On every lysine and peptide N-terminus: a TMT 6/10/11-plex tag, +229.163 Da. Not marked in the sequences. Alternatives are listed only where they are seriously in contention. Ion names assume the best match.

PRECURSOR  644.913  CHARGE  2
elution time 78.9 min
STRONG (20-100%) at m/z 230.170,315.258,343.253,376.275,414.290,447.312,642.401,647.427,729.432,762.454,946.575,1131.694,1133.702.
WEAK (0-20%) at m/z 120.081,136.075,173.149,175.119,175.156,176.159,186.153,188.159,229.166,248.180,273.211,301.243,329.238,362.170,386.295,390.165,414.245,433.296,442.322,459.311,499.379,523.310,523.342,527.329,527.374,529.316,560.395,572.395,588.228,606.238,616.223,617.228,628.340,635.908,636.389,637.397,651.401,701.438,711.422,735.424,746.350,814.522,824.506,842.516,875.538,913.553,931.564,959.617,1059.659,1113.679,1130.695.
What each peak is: [(376.275, "y1 +K"), (447.312, "y2 +A"), (560.395, "y3 +I"), (647.427, "y4 +S"), (762.454, "y5 +D"), (875.538, "y6 +L"), (946.575, "y7 +A"), (343.253, "b1 +L"), (414.290, "b2 +A"), (527.374, "b3 +L"), (642.401, "b4 +D"), (729.432, "b5 +S"), (842.516, "b6 +I"), (913.553, "b7 +A"), (711.422, "b5-H2O"), (824.506, "b6-H2O"), (315.258, "a1"), (386.295, "a2"), (499.379, "a3"), (701.438, "a5"), (814.522, "a6"), (635.908, "precursor-H2O++"), (230.170, "cleaved tag")]
Assignment: LALDSIAK
How sure: 0.99
Other possibilities: none
Mods: only the fixed ones
Elemental formula: C53[13C]8H107N11[15N]2O16
Share of listed intensity explained: 70%
Backbone bonds with an ion: 7 of 7
Protein match: Small ribosomal subunit protein eS1 (RpS3A, P55830)
Residues: 191-198
Taxon: Drosophila melanogaster
Measured neutral mass: 1287.811 Da

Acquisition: The sample originates from Drosophila melanogaster. The sample: run type: fraction series; strain: w1118; material: thorax (skeletal muscle), male; mixed conditions: age 1 week and 8 weeks; fraction: 4. Digestion protease: trypsin. The instrument was Orbitrap Fusion, and the fragmentation method was HCD.